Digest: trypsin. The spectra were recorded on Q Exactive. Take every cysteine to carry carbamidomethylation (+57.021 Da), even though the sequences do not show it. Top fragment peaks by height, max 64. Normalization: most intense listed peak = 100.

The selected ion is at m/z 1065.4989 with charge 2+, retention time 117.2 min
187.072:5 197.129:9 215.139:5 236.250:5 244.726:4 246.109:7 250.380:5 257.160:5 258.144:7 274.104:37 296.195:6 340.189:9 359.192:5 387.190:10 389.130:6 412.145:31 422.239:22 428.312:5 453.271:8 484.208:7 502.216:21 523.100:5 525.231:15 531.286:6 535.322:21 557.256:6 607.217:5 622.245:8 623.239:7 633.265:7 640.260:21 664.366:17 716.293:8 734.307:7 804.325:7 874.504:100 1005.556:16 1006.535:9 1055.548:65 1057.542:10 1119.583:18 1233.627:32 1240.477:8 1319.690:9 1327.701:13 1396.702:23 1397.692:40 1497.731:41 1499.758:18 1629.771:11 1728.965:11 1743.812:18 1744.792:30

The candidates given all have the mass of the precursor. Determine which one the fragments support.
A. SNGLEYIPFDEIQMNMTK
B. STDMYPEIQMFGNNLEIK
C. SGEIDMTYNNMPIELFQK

The answer is C, SGEIDMTYNNMPIELFQK. How many b and y ions does each candidate match? 1 for A, 0 for B and 15 for C.

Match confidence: confident
Peak assignments: 187.07 (int GE), 246.11 (a3+), 257.16 (y2-H2O+), 258.14 (y2-NH3+), 274.10 (b3+), 340.19 (int PIE), 359.19 (a4+), 387.19 (b4+), 422.24 (y3+), 453.27 (int PIEL), 484.21 (b5-H2O+), 502.22 (b5+), 535.32 (y4+), 633.27 (b6+), 664.37 (y5+), 716.29 (b7-H2O+), 734.31 (b7+), 874.50 (y7+), 1005.56 (y8+), 1119.58 (y9+), 1233.63 (y10+), 1396.70 (y11+), 1497.73 (y12+), 1743.81 (y14+)